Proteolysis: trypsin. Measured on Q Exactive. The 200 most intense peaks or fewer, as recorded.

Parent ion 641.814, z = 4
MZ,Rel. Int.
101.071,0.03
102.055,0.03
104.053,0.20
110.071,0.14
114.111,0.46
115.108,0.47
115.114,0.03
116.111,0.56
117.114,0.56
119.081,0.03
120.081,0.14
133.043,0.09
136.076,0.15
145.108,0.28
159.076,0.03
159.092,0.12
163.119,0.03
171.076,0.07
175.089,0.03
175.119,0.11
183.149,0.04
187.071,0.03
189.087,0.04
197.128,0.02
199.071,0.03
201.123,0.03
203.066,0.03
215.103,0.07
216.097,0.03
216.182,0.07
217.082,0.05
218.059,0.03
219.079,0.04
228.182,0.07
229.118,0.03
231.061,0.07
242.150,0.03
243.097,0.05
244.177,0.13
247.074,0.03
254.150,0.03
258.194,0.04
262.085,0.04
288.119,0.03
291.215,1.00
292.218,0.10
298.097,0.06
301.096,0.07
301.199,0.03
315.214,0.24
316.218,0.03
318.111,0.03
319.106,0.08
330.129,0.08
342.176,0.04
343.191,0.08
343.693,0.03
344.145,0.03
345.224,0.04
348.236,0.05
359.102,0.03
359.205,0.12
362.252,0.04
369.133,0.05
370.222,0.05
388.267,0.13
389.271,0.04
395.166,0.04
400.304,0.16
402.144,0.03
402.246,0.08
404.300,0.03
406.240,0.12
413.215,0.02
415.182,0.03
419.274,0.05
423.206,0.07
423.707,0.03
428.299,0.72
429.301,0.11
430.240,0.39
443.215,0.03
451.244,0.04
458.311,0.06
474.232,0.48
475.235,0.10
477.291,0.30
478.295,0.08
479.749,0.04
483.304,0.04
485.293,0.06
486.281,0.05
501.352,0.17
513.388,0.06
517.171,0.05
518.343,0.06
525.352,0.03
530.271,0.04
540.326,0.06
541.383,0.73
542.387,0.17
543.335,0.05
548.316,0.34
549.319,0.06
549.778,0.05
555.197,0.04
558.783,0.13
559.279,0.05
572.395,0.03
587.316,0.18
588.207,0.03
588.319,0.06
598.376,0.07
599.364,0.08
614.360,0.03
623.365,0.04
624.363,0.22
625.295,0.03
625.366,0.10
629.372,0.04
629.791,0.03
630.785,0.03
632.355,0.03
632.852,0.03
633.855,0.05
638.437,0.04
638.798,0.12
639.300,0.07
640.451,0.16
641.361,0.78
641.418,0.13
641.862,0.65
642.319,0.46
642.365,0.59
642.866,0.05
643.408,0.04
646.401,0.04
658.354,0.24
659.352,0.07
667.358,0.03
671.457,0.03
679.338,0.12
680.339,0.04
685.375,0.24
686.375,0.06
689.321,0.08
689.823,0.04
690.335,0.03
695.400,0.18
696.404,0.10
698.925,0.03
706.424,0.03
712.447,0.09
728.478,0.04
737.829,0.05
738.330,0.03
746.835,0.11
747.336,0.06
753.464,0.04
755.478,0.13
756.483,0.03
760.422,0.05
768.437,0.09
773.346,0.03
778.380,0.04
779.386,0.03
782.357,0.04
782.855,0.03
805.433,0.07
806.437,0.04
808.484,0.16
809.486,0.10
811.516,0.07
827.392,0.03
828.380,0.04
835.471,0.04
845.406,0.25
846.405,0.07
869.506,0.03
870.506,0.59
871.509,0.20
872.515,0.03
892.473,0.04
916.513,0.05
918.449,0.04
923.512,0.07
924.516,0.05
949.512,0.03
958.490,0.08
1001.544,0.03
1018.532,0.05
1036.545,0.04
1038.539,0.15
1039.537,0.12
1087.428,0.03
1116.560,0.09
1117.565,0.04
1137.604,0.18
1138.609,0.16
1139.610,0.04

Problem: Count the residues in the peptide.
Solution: It contains 21 residues.

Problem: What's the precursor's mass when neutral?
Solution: Evaluating 4 × (m/z − 1.00728) gives 2563.227 Da.

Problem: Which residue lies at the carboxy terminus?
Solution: The residue is lysine (K).

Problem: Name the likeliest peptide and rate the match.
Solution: (+144.10)-VAILVDDMADTC(+57.02)GTIC(+57.02)HAADK(+144.10)
How sure: 99%

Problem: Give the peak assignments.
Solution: 291.215 (y1), 541.383 (b4), 428.299 (b3), 870.506 (b7), 117.114 (reporter ion), 116.111 (reporter ion), 115.108 (reporter ion), 114.111 (reporter ion), 548.316 (y4), 145.108 (cleaved tag), 845.406 (y6), 315.214 (b2), 685.375 (y5), 104.053 (M immonium), 871.509 (b7 isotope), 542.387 (b4 isotope), 400.304 (a3), 110.071 (H immonium), 558.783 (y9(2+)), 755.478 (b6), 244.177 (b1), 638.798 (y10(2+)), 406.240 (y2), 429.301 (b3 isotope), 746.835 (y12(2+)), 292.218 (y1 isotope), 1116.560 (y9), 133.043 (C(cam) immonium), 319.106 (int TC(+57.02)G), 330.129 (int VDD), 958.490 (y7), 689.321 (y11(2+)), 343.191 (y5(2+)), 216.182 (a1), 846.405 (y6 isotope), 423.206 (y6(2+)), 231.061 (int DD), 639.300 (y10(2+) isotope), 215.103 (int VD), 301.096 (int TC(+57.02)G-H2O), 747.336 (y12(2+) isotope), 549.319 (y4 isotope), 298.097 (int C(+57.02)H), 513.388 (a4), 686.375 (y5 isotope), 369.133 (int C(+57.02)HA), 217.082 (int DT), 549.778 (y9-H2O(2+)), 737.829 (y12-H2O(2+)), 782.357 (y13(2+)), 395.166 (int HAAD), 219.079 (int DM-CO), 689.823 (y11(2+) isotope), 479.749 (y7(2+)), 1117.565 (y9 isotope), 828.380 (y6-NH3), 530.271 (y8(2+)), 189.087 (int DT-CO), 262.085 (int TC(+57.02)), 773.346 (y13-H2O(2+)), 738.330 (y12-H2O(2+) isotope), 187.071 (int AD), 782.855 (y13(2+) isotope), 318.111 (int DMA), 756.483 (b6 isotope), 199.071 (int DT-H2O), 872.515 (b7 2nd isotope), 1001.544 (b8), 218.059 (int C(+57.02)G), 629.791 (y10-H2O(2+)), 316.218 (b2 isotope), 343.693 (y5(2+) isotope), 247.074 (int DM), 288.119 (int ADT), 115.114 (reporter ion), 423.707 (y6(2+) isotope), 667.358 (y5-H2O), 159.076 (int GT), 827.392 (y6-H2O), 203.066 (int DD-CO), 443.215 (int LVDD)

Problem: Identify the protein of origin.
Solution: Ribose-phosphate pyrophosphokinase 1 (Prps1, Q9D7G0), residues 215 to 235; number of other genes with the same peptide: 2.

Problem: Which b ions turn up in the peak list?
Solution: b1, b2, b3, b4, b6, b7 and b8.